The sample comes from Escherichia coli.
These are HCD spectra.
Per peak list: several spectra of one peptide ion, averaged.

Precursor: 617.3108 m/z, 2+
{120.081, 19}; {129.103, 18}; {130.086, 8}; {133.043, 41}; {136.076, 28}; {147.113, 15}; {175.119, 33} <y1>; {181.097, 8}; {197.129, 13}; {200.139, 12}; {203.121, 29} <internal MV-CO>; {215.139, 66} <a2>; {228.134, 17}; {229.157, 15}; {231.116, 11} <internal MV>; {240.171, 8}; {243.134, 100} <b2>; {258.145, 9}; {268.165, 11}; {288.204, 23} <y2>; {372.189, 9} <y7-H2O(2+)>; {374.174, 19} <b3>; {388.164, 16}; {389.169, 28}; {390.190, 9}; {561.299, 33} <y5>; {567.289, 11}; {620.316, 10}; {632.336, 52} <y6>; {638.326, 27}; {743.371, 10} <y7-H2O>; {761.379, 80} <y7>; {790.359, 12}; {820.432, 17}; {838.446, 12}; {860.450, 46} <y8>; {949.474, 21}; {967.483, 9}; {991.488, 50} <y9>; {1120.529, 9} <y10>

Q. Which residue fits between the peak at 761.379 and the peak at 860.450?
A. Subtraction gives 99.071, which matches the residue mass of valine (V) (99.068).

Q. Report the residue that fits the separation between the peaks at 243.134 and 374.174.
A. A residue mass of 131.040, that of methionine (M), matches the observed gap of 131.040.

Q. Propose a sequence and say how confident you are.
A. {"LEMVEAGSELR": "high"}

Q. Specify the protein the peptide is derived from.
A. 2-amino-3-ketobutyrate coenzyme A ligase (kbl, P0AB77), residues 289 to 299.

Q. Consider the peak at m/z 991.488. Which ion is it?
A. m/z 991.488 is identified as y9, representing the last 9 residues (MVEAGSELR), charge 1+.

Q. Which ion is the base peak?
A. m/z 243.134, ion b2, the first 2 residues (LE), charge 1+.